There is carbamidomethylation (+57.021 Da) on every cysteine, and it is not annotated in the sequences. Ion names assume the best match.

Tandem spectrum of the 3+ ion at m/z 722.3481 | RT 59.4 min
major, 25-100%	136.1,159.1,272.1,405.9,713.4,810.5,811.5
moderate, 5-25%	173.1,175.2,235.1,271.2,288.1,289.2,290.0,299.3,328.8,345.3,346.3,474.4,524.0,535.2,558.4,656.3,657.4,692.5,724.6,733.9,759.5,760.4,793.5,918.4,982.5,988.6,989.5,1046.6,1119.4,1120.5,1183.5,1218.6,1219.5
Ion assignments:
y1 +R: 175.2
y3 +VA: 345.3
y3^2: 173.1
y6 +PVD: 656.3
y6^2: 328.8
y7 +G: 713.4
y8 +P: 810.5
y8^2: 405.9
y9^2 +H: 474.4
y10 +V: 1046.6
y10^2: 524.0
y14^2: 733.9
b11: 1119.4
b12 +V: 1218.6
y8-NH3 or y15-H2O^2: 793.5
y8+i: 811.5
b11+i: 1120.5
Match: GGFDGQHFAAMVHPGPVDVAR
Conf.: 0.90
PTMs: none | Molecular formula: C96H141N29O27S | Monoisotopic mass: 2164.0272 Da | Precursor error: -2.2 ppm | Intensity explained: 53% | Bonds covered: 8 of 20 | Measured neutral mass: 2164.022 Da | Stretches of unproven order: G1-H7, F8-M11, P16-D18, V19-A20

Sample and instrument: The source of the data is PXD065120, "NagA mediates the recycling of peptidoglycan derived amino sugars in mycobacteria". The biological source of the sample is Mycolicibacterium smegmatis. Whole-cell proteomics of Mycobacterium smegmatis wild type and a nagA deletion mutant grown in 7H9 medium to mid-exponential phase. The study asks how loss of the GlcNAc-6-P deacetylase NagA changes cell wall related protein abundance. Recorded for this sample: material: whole cells; medium: Middlebrook 7H9; time: mid-exponential phase (OD600 0.8); genotype: nagA deletion mutant. Enzymatic digestion was performed using trypsin. Acquisition was done on Orbitrap Fusion. Fragments were measured at unit resolution, so match them within 0.5 m/z.